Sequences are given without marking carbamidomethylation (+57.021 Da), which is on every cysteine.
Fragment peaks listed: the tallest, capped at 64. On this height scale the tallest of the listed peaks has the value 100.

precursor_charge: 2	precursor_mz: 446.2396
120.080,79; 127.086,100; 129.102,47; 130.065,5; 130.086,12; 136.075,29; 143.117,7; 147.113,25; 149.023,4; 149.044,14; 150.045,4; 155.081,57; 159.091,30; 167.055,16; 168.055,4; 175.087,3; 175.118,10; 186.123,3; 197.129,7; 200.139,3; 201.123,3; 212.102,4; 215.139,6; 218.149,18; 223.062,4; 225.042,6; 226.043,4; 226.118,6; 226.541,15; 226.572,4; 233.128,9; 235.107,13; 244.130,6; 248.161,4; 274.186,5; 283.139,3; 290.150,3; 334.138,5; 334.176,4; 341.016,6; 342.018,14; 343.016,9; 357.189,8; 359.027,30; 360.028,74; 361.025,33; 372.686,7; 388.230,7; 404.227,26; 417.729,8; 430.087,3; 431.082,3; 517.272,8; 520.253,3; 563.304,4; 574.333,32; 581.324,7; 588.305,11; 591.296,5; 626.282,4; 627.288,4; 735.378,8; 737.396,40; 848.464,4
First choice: GPYGIWAK (near certain)
Modifications: none
Elemental formula: C44H62N10O10
Precursor error: -0.4 ppm
Share of listed intensity explained: 48%
Backbone bonds with an ion: 6 of 7
Protein match: Uncharacterized protein (Ferpe_0022, H9U9J2)
Position in protein: 397-404
Species: Fervidobacterium pennivorans
Observed mass: 890.465 Da
Annotated peaks: 127.086 [a2], 129.102 [y1-H2O], 130.086 [y1-NH3], 136.075 [imm. Y], 147.113 [y1], 155.081 [b2], 159.091 [imm. W], 200.139 [y2-H2O], 201.123 [y2-NH3], 218.149 [y2], 290.150 [a3], 334.176 [internal YGI], 357.189 [internal GIW], 404.227 [y3], 417.729 [y7 2+], 520.253 [internal YGIW], 574.333 [y5], 737.396 [y6]
Probable second peptide in the scan: EIDKIFAENVR (3+), giving 175.118 [y1], 274.186 [y2], 388.230 [y3], 517.272 [y4], 588.305 [y5], 735.378 [y6], 848.464 [y7]

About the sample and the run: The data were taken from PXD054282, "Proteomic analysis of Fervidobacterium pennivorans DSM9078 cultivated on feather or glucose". The sample is from Fervidobacterium pennivorans DSM 9078. Sample conditions: strain: DSM 9078; genome: CP003260. The digestion used trypsin. The instrument was Orbitrap Exploris 480.